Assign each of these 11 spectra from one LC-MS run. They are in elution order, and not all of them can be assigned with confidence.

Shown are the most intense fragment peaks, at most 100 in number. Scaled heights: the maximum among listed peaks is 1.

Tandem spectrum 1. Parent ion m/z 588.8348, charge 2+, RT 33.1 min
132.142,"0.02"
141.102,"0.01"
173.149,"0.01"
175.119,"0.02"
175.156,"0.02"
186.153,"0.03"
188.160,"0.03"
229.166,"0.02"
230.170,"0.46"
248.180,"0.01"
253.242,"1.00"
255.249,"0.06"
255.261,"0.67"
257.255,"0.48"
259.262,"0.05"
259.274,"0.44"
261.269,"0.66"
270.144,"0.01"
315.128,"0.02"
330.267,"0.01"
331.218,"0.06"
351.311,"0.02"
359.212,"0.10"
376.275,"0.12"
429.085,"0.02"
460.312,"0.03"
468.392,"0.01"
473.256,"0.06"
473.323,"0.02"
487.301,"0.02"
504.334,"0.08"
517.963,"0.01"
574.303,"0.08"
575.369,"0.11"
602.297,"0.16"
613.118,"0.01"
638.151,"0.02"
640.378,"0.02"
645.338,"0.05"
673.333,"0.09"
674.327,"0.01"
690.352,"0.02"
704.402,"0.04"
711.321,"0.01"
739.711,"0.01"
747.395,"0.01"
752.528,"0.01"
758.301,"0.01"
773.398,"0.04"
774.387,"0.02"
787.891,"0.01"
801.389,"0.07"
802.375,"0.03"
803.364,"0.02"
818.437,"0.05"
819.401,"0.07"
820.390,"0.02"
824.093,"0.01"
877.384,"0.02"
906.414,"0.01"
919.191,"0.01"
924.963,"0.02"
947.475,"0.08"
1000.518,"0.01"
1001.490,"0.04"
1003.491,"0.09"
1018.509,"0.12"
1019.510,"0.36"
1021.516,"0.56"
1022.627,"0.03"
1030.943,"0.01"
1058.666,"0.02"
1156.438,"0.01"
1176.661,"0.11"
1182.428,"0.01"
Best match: unidentified

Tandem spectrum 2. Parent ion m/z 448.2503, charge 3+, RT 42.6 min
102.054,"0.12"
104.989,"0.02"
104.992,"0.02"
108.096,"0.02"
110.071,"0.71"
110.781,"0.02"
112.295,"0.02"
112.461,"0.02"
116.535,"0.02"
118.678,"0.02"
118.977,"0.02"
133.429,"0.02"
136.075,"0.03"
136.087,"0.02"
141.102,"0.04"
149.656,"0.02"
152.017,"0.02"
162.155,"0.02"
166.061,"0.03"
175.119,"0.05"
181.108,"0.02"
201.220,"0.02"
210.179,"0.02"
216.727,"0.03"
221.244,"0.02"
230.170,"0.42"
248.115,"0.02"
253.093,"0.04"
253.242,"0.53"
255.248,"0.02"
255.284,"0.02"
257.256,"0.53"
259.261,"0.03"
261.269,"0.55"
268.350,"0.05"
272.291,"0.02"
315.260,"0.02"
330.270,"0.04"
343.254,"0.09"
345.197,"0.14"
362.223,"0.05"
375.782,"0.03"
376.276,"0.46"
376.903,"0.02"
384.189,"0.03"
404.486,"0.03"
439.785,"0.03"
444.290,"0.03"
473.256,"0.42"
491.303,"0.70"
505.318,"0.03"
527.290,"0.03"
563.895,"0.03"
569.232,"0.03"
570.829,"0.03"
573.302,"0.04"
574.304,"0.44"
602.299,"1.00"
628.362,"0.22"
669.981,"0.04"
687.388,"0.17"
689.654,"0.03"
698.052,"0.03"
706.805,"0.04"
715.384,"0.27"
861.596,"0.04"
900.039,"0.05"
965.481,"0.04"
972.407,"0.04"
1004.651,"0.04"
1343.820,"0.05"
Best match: (tmt)-DQELHDK(tmt), 90%
Calculated monoisotopic mass: 1341.7294 Da | Residues the ladder does not order: none
Annotation: Imm-E 102.054 | Imm-H 110.071 | cleaved tag 230.170 | int. HD 253.093 | b1 345.197 | y4-H2O++ 362.223 | y1 376.276 | b2 473.256 | y2 491.303 | a3 574.304 | b3 602.299 | y3 628.362 | a4 687.388 | b4 715.384

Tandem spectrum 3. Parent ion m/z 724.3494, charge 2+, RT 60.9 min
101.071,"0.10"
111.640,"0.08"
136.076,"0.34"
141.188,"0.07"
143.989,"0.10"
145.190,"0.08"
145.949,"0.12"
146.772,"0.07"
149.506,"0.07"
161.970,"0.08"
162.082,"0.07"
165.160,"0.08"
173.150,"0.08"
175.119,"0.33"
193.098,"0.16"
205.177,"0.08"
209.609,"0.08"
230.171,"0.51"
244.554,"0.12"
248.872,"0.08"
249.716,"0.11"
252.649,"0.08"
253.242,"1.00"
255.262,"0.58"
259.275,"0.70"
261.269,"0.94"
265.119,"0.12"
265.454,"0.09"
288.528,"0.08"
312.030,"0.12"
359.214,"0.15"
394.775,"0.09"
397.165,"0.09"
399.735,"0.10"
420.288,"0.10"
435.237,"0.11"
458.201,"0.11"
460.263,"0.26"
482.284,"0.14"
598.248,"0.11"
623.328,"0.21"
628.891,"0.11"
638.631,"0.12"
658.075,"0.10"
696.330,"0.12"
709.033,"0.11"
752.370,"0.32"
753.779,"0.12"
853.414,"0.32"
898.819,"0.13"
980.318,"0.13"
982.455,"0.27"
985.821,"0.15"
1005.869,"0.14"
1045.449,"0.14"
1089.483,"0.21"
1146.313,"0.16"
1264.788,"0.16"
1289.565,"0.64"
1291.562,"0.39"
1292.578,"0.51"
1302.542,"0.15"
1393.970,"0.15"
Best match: (tmt)-ETYETEQYR, 85%
Calculated monoisotopic mass: 1446.6830 Da | Residues the ladder does not order: Q7-Y8
Annotation: Imm-Q 101.071 | Imm-Y 136.076 | y1 175.119 | cleaved tag 230.171 | b1 359.214 | b2 460.263 | b3 623.328 | y5 696.330 | b4 752.370 | b5 853.414 | b6 982.455 | y8 1089.483

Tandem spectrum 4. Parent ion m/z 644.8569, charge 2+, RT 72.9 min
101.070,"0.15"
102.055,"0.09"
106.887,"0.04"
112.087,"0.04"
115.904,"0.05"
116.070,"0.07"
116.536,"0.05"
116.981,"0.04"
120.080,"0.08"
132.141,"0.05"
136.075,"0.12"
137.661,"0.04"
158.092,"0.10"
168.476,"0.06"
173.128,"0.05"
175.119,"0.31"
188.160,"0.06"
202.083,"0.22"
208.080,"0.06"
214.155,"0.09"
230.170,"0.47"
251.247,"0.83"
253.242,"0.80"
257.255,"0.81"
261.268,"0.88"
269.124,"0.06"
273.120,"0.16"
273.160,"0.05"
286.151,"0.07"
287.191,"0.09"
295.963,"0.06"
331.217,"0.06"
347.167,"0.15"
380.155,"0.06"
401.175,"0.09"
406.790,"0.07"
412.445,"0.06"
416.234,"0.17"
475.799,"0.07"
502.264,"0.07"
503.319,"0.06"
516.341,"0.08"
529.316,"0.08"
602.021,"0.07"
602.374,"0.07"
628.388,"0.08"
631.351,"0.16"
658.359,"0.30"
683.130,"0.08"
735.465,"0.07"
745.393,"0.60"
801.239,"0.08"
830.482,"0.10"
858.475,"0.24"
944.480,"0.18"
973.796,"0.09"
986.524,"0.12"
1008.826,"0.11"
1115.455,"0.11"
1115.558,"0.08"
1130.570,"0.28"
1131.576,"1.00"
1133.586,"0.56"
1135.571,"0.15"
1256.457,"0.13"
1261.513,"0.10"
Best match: (tmt)-GEIESLQQR, 95%
Calculated monoisotopic mass: 1287.6986 Da | Residues the ladder does not order: none
Annotation: Imm-Q 101.070 | Imm-E 102.055 | Imm-R-NH3 112.087 | y1-NH3 158.092 | y1 175.119 | cleaved tag 230.170 | y2-NH3 286.151 | b1 287.191 | b2 416.234 | b3 529.316 | y5 631.351 | b4 658.359 | b5 745.393 | a6 830.482 | b6 858.475

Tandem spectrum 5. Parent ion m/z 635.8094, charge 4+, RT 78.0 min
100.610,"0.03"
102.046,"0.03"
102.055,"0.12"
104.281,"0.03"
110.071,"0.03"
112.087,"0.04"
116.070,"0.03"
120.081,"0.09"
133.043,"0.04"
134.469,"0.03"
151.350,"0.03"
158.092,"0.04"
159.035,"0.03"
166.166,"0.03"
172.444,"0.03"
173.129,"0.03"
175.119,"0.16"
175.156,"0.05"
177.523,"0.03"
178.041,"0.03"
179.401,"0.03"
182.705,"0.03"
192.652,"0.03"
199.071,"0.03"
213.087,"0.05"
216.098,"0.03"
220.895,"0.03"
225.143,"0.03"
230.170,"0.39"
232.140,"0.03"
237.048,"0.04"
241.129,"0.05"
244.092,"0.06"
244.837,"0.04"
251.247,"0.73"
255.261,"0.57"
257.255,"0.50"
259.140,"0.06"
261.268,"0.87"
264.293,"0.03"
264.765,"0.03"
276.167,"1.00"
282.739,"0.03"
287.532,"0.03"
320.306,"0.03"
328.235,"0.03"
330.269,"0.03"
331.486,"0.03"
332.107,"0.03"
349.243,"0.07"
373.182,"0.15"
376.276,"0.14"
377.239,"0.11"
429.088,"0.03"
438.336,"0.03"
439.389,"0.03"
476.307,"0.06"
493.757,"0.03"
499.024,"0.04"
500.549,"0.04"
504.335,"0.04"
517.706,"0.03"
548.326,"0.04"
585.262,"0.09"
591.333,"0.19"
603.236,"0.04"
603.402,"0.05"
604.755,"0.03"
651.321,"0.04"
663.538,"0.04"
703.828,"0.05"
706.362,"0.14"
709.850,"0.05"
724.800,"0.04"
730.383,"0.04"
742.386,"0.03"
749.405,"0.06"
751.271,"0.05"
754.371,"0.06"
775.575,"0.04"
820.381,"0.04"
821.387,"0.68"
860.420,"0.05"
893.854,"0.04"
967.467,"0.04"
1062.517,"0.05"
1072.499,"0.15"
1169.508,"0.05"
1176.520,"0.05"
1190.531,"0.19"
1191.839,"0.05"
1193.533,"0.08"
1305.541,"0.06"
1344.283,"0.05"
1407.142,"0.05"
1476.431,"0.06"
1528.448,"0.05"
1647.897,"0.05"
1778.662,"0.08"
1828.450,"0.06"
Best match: (tmt)-FVDDDTRDPDEEEK(tmt)DTR, 90%
Calculated monoisotopic mass: 2539.2080 Da | Residues the ladder does not order: T6-D15
Annotation: Imm-E 102.055 | Imm-R-NH3 112.087 | Imm-F 120.081 | y1-NH3 158.092 | y1 175.119 | cleaved tag 230.170 | y2-NH3 259.140 | y2 276.167 | int. DDT 332.107 | a1 349.243 | y3-H2O 373.182 | b1 377.239 | b2 476.307 | b3 591.333 | b4 706.362 | b5 821.387 | y12++ 860.420

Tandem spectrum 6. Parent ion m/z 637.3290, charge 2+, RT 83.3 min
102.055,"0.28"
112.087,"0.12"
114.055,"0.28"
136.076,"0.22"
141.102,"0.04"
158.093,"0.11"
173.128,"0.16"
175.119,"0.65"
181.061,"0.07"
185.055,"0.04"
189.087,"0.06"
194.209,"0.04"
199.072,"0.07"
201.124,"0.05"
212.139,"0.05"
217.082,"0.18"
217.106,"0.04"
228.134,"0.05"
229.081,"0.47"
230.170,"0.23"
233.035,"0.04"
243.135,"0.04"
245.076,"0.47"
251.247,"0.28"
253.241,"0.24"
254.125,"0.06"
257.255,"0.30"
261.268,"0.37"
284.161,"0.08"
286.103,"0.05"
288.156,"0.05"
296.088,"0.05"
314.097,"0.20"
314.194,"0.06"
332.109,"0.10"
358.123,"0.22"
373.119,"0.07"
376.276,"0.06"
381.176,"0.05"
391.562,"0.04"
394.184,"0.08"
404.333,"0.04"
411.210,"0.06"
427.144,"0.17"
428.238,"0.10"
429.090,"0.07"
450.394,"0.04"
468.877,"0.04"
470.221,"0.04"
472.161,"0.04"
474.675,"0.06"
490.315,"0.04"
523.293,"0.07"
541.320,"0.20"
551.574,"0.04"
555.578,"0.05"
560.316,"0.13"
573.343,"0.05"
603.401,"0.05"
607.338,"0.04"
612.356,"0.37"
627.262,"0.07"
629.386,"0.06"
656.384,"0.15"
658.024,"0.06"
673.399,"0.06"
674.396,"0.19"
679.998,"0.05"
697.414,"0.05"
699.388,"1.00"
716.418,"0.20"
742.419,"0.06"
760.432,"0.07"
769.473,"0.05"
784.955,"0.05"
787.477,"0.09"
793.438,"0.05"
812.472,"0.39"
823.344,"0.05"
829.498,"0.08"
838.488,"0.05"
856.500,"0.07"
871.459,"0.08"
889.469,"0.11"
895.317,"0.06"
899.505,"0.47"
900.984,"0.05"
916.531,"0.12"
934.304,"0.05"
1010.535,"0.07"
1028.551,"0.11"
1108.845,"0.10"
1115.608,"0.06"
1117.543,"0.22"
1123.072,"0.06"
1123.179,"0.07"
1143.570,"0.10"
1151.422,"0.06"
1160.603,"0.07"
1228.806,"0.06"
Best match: (ac)-ADESLSALNRR, 95%
Calculated monoisotopic mass: 1272.6422 Da | Residues the ladder does not order: A7-R10
Annotation: Imm-E 102.055 | Imm-R-NH3 112.087 | b1 114.055 | y1-NH3 158.093 | int. SL-CO 173.128 | y1 175.119 | int. ES-CO 189.087 | int. ES-H2O 199.072 | int. SL 201.124 | int. ES 217.082 | int. LN 228.134 | b2 229.081 | int. DE 245.076 | int. SLS 288.156 | int. DES-H2O 314.097 | y2-NH3 314.194 | int. DES 332.109 | b3 358.123 | b4-H2O 427.144 | y3-NH3 428.238 | y9++ 523.293 | y4-NH3 541.320 | y5-NH3 612.356 | b6-H2O 627.262 | y5 629.386 | y6-NH3 699.388 | y6 716.418 | y7-NH3 812.472 | y7 829.498 | y8-NH3 899.505 | y8 916.531 | y9-NH3 1028.551 | y10-NH3 1143.570 | y10 1160.603

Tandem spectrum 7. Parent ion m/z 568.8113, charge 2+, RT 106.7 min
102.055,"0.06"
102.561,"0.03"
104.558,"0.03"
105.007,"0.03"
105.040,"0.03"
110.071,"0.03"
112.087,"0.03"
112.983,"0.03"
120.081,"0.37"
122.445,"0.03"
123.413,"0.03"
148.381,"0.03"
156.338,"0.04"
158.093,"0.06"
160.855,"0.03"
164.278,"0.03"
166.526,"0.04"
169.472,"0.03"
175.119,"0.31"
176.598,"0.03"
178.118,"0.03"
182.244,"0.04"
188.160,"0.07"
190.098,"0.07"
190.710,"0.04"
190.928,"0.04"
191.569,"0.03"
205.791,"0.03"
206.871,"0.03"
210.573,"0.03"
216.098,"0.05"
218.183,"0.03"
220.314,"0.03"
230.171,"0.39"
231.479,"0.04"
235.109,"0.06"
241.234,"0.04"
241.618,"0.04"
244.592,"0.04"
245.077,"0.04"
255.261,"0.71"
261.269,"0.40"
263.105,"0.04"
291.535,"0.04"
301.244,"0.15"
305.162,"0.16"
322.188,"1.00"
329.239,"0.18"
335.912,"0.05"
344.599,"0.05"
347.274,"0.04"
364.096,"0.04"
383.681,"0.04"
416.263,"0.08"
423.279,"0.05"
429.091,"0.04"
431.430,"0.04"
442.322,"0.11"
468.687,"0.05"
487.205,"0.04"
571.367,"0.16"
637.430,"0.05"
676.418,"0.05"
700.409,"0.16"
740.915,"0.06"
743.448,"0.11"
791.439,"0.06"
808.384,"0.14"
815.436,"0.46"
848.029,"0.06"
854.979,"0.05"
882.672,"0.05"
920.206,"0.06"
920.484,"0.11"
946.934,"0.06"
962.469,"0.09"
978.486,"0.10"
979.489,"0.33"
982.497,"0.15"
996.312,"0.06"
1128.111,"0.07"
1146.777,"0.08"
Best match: (tmt)-VLEEDFR, 80%
Annotation: Imm-E 102.055 | Imm-R-NH3 112.087 | Imm-F 120.081 | y1-NH3 158.093 | y1 175.119 | cleaved tag 230.171 | a1 301.244 | y2-NH3 305.162 | y2 322.188 | b1 329.239 | b2 442.322 | int. LEED 487.205 | b3 571.367 | b4 700.409 | y6 808.384 | b5 815.436

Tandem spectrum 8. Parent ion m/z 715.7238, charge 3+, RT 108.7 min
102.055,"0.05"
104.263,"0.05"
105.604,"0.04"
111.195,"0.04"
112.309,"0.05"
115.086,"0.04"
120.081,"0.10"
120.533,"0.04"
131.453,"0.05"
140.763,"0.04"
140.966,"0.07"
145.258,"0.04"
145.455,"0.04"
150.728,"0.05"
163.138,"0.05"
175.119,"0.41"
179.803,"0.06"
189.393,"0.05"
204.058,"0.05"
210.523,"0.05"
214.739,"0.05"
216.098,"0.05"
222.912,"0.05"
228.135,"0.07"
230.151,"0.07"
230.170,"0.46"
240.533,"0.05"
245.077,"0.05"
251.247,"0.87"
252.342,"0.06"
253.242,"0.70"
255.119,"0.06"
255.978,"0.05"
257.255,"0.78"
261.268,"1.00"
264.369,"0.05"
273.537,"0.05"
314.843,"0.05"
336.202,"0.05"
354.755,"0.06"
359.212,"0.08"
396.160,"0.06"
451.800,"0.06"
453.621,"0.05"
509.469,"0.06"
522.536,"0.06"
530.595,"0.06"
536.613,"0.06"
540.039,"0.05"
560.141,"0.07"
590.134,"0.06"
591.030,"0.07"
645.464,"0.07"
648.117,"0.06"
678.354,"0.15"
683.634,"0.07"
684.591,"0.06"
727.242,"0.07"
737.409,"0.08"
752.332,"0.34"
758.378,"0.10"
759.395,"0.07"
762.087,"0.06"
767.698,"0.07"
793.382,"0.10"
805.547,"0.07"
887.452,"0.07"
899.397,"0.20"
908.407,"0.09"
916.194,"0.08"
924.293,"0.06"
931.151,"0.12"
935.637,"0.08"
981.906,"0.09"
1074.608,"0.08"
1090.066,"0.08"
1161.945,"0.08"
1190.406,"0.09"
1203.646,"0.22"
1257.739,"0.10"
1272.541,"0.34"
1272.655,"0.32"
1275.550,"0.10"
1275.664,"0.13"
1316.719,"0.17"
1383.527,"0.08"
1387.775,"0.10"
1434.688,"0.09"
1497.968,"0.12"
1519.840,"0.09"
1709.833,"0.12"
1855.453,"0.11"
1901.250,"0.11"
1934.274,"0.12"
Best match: (ac)-ADGDK(tmt)AIENEADK(tmt)LR, 55%
Annotation: Imm-E 102.055 | y1 175.119 | cleaved tag 230.170 | y3 645.464 | b5 758.378 | y7 1074.608 | y8 1203.646 | y9 1316.719 | y10 1387.775

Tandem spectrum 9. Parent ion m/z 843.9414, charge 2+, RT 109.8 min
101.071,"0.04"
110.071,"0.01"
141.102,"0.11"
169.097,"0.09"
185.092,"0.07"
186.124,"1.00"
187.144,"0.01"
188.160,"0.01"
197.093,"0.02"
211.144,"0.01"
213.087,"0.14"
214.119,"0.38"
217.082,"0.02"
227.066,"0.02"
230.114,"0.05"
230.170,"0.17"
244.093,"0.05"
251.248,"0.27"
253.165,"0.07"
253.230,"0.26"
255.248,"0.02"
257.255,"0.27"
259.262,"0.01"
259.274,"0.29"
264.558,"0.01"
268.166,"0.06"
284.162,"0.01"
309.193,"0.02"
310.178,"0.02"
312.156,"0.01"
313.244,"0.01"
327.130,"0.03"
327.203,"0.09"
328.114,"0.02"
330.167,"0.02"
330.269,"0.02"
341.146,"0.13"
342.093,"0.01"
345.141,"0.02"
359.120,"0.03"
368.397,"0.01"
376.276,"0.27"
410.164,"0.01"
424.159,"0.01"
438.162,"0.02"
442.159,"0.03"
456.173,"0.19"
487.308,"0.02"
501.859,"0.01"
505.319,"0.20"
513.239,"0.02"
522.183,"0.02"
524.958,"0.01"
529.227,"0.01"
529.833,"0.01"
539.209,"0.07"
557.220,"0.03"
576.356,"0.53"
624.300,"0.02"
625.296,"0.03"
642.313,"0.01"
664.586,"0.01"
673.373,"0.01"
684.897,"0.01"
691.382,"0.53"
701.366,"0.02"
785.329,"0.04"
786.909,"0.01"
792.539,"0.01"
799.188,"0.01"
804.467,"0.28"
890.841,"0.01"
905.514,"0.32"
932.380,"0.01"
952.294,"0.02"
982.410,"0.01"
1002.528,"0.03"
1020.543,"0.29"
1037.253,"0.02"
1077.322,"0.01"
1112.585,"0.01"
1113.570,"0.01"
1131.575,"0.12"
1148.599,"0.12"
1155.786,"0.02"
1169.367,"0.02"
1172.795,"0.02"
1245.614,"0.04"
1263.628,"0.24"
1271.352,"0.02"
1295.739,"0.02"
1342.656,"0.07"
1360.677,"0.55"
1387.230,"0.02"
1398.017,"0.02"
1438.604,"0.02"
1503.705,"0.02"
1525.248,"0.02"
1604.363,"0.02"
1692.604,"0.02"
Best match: no confident match

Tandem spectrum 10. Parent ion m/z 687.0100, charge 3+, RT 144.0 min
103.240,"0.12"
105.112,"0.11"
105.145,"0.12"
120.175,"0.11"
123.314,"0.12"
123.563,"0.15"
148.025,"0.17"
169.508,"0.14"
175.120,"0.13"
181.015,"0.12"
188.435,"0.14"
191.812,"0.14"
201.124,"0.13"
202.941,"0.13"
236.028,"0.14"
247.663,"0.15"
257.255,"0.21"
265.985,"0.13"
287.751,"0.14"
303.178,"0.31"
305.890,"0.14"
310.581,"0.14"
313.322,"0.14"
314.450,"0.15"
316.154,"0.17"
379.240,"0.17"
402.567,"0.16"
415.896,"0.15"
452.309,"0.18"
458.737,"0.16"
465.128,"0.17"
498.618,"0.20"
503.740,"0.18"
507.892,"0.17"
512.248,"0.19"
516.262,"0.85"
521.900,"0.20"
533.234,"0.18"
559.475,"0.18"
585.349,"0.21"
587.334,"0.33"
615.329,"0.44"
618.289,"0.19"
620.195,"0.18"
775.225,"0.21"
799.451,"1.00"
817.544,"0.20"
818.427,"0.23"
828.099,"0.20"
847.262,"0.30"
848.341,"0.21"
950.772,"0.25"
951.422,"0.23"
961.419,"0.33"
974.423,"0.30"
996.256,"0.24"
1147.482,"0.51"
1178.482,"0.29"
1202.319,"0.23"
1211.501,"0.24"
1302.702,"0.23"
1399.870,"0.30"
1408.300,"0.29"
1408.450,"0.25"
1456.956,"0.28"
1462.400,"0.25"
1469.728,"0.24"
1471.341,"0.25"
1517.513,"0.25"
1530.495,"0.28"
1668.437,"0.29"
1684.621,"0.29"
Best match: (tmt)-GDNVALIGEIDDEADQR, 98%
Calculated monoisotopic mass: 2058.0068 Da | Residues the ladder does not order: G1-N3, A5-L6, G8-E9, E13-D15
Annotation: y1 175.120 | y2 303.178 | b3 516.262 | a4 587.334 | b4 615.329 | y5 618.289 | b6 799.451 | y7 848.341 | y8 961.419 | y10 1147.482

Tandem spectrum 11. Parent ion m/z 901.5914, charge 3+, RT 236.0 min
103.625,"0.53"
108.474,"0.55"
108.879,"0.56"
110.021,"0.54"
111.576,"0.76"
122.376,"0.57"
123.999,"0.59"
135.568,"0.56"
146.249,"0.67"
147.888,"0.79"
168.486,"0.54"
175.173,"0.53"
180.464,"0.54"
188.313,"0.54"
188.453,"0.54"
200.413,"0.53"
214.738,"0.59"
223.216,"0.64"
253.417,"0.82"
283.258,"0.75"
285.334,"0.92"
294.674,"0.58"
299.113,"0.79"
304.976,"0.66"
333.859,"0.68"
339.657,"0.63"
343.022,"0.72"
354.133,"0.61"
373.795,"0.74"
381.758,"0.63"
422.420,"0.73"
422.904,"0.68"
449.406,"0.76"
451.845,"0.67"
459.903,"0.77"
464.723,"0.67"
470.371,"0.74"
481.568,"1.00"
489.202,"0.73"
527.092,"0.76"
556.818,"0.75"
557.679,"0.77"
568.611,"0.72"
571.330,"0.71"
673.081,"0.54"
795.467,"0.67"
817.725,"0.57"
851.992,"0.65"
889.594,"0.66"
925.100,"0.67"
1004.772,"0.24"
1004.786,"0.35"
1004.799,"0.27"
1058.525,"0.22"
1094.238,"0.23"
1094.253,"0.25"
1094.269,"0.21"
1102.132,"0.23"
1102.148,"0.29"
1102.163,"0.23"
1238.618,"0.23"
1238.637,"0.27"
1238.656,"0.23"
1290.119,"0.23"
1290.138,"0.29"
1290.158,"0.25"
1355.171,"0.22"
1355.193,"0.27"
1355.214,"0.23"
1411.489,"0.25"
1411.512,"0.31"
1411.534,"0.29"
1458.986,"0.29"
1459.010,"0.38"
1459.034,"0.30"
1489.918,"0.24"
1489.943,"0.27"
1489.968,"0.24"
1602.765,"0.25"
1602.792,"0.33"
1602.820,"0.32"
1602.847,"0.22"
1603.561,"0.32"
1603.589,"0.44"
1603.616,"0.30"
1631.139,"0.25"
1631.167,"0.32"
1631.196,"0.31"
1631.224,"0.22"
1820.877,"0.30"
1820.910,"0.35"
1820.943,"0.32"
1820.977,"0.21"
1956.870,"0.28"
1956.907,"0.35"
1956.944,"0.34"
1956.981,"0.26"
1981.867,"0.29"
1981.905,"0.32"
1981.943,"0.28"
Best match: not identified

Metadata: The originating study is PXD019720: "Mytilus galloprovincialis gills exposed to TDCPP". The sample comes from Mytilus galloprovincialis. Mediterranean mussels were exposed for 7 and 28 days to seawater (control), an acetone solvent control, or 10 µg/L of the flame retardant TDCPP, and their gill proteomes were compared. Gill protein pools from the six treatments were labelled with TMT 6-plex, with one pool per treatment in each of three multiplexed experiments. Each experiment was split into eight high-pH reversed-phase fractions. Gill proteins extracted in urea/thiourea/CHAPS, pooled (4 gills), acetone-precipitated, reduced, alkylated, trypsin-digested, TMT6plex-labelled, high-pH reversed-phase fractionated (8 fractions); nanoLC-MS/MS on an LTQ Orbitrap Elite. Conditions of this sample: run type: fraction series; material: gills; mixed conditions: control, solvent control (acetone) and TDCPP 10 µg/L at 7 and 28 days; extract: high pH reversed-phase peptide fraction; fraction: fraction 1. Protein digestion was performed with trypsin. The mass spectrometer used for acquisition was LTQ Orbitrap Elite.